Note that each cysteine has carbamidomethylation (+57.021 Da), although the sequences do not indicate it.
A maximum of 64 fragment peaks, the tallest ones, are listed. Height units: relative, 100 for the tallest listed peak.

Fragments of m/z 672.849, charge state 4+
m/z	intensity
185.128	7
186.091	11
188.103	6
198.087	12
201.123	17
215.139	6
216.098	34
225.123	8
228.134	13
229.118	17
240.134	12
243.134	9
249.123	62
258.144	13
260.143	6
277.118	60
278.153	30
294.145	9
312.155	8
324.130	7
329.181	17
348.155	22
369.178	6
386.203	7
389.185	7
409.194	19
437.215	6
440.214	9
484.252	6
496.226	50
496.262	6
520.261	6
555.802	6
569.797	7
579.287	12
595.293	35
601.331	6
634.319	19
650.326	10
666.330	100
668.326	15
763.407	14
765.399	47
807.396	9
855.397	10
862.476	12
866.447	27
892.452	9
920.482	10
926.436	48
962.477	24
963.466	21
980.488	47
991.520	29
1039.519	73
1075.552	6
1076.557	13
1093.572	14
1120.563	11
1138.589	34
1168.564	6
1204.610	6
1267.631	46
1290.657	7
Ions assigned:
* 278.153 = y(2) +MK
* 409.194 = y(3) +M
* 496.226 = y(4) +S
* 595.293 = y(5) +V
* 666.330 = y(6) +A
* 765.399 = y(7) +V
* 866.447 = y(8) +T
* 980.488 = y(9) +N
* 1093.572 = y(10) +L
* 277.118 = b(2) +FE
* 348.155 = b(3) +A
* 855.397 = b(8)
* 926.436 = b(9) +A
* 1039.519 = b(10) +L
* 520.261 = b(10)++
* 1138.589 = b(11) +V
* 569.797 = b(11)++
* 1267.631 = b(12) +E
* 634.319 = b(12)++
* 260.143 = y(2)-H2O
* 963.466 = y(9)-NH3
* 1204.610 = y(12)-NH3
* 1290.657 = y(13)-H2O
* 249.123 = a(2)
* 185.128 = internal-AL
* 188.103 = internal-NT-CO
* 198.087 = internal-NT-H2O
* 201.123 = internal-LS
* 215.139 = internal-EL-CO
* 216.098 = internal-NT
* 225.123 = internal-EL-H2O
* 228.134 = internal-LN
* 229.118 = internal-VE
* 240.134 = internal-LSG-H2O
* 243.134 = internal-EL
* 258.144 = internal-LSG
* 324.130 = internal-AHD
* 329.181 = internal-LNT
* 386.203 = internal-NTVA
* 389.185 = internal-AVSM
* 437.215 = internal-HDAL
Match: FEALAAHDALVELSGALNTVAVSMMK, probability 99%
Molecular formula: C118H194N30O37S2
Calculated mass: 2687.3663 Da
Share of listed intensity explained: 80%
Backbone bonds with an ion: 16 of 25
Protein match: Fumarate hydratase, mitochondrial (fh, A0A8P4K5Y6)
Location: 301-326
Species: Dicentrarchus labrax
Order not shown by the fragments: F1-E2, L4-D8, L13-A16, M25-K26

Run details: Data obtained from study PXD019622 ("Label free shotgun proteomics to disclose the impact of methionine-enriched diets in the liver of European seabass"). Species: Dicentrarchus labrax. Recorded for this sample: material: liver; time: 85 days of feeding. Enzyme: trypsin. Acquisition was done on Q Exactive.